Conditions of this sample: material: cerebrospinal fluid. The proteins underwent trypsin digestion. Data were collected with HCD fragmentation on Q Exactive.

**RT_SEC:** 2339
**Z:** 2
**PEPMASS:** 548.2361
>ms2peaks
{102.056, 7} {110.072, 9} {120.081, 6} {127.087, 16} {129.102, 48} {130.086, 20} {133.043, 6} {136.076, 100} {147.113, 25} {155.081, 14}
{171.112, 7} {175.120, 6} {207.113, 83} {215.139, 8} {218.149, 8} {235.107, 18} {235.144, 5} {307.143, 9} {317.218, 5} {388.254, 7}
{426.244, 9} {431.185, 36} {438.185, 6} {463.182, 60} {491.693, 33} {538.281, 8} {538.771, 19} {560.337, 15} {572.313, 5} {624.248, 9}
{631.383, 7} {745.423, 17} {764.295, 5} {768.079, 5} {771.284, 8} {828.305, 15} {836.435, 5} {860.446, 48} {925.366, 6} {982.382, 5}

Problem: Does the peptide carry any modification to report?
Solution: Yes, namely oxidation on M5 and carbamidomethylation on C9.

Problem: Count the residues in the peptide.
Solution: 10 residues in total.

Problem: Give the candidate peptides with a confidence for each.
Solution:
  LGPGM[+15.9949]ADMC[+57.0215]K - secure, 99%

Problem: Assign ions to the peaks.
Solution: y8++ at 463.182, y1-H2O at 129.102, y8-CH4SO++ at 431.185, y9++ at 491.693, y1 at 147.113, y1-NH3 at 130.086, y7 at 828.305, y2 at 307.143, y5 at 624.248, y6 at 771.284, b2 at 171.112, y3 at 438.185, immonium C(cam) at 133.043, y8 at 925.366, y9 at 982.382

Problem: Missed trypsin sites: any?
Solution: No.

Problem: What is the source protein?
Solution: Prosaposin (EGK_19750, G7N278), residues 233 to 242 (other genes whose proteins hold it: 1).

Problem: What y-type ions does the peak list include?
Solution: y1, y2, y3, y5, y6, y7, y8 and y9.